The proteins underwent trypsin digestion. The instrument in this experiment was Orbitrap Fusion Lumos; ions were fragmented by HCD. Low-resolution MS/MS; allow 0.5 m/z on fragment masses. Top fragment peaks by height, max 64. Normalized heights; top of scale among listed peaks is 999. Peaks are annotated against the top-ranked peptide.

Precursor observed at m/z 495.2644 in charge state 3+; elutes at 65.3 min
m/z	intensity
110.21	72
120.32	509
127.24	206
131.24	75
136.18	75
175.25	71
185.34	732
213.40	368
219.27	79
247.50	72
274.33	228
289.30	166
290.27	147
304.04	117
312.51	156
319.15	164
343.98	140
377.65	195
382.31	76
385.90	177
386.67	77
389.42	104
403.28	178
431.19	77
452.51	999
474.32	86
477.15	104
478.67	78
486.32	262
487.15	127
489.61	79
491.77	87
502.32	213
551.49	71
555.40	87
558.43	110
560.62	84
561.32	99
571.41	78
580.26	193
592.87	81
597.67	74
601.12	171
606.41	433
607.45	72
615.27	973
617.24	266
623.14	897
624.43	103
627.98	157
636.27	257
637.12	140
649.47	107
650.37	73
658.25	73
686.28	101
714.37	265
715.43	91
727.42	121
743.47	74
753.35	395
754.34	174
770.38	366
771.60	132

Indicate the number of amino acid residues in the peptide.
A total of 11 residues.

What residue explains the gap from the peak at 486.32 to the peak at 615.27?
Between the peaks lies a gap of 128.95, matching glutamate (E), for which the residue mass is 129.04.

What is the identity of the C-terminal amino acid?
Arginine, i.e. R.

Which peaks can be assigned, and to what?
175.25 (y1+); 289.30 (y2+); 452.51 (y3+); 623.14 (y4+); 770.38 (y5+); 385.90 (y5++); 580.26 (y8++); 636.27 (y9++); 213.40 (b2+); 486.32 (b4+); 615.27 (b5+); 714.37 (b6+); 431.19 (b7++); 185.34 (a2+); 120.32 (immonium F); 136.18 (immonium Y); 715.43 (b6+ isotope)

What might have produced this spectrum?
LVLC(cam)EVFK(carb)YNR
Estimated confidence: 90%

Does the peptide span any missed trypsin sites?
Count: 0.